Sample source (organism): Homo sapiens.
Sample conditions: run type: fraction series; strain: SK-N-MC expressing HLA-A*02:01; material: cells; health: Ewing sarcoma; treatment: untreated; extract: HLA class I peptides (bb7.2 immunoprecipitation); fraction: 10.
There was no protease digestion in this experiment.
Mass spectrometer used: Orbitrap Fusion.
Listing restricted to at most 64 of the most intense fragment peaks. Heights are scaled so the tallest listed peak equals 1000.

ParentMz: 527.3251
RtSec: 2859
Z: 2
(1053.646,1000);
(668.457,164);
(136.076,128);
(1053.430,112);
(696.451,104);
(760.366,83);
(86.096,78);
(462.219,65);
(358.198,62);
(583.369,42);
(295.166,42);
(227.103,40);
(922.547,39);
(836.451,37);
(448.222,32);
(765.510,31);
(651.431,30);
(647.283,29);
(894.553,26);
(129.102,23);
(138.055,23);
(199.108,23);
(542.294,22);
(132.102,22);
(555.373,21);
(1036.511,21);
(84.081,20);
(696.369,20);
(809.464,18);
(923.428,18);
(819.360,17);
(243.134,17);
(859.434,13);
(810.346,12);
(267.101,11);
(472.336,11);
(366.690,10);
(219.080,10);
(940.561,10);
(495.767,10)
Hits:
* RLKGQIPEI	90%
Elemental formula: C47H84N14O13; Calculated monoisotopic mass: 1052.6342 Da; Matched intensity: 64%; Cleavages seen: 3 of 8; Protein match: Prefoldin subunit 3 (VBP1, P61758); Location: 73-81; Order taken from the database: R1-Q5, P7-E8
Peaks accounted for: {"84.081": "imm(K-NH3)", "86.096": "imm(L/I)", "132.102": "y1", "243.134": "y2-H2O", "358.198": "y3", "555.373": "a5", "583.369": "b5", "668.457": "a6", "696.451": "b6", "894.553": "a8", "922.547": "b8", "1053.646": "precursor"}